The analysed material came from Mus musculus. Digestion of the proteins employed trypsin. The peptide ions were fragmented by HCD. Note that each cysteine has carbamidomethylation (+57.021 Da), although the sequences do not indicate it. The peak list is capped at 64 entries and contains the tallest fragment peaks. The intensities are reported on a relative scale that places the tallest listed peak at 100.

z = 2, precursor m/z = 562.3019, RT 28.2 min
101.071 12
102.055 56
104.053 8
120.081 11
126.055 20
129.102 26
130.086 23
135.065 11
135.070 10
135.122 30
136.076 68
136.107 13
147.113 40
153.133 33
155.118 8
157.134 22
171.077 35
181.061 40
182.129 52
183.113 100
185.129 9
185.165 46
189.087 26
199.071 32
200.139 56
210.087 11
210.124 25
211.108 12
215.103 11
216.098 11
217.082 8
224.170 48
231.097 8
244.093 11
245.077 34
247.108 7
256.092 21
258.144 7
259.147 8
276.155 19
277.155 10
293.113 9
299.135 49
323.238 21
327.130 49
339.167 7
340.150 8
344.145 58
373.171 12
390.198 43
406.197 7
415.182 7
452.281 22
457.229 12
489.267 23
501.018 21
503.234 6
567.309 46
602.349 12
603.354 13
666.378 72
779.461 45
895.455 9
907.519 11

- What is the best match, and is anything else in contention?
  ESGALVDEVAK[Label:13C(6)]
Assignment confidence: secure, 99%

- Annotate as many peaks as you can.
  153.133  y1 +K[Label:13C(6)]
224.170  y2 +A
323.238  y3 +V
452.281  y4 +E
567.309  y5 +D
666.378  y6 +V
779.461  y7 +L
907.519  y9 +GA
217.082  b2 +ES
135.122  y1-H2O
136.107  y1-NH3
489.267  y10-NH3^2
199.071  b2-H2O
256.092  b3-H2O
327.130  b4-H2O
102.055  a1
189.087  a2
216.098  int SGA
344.145  int VDE
415.182  int DEVA
457.229  int LVDE

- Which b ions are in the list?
  b2.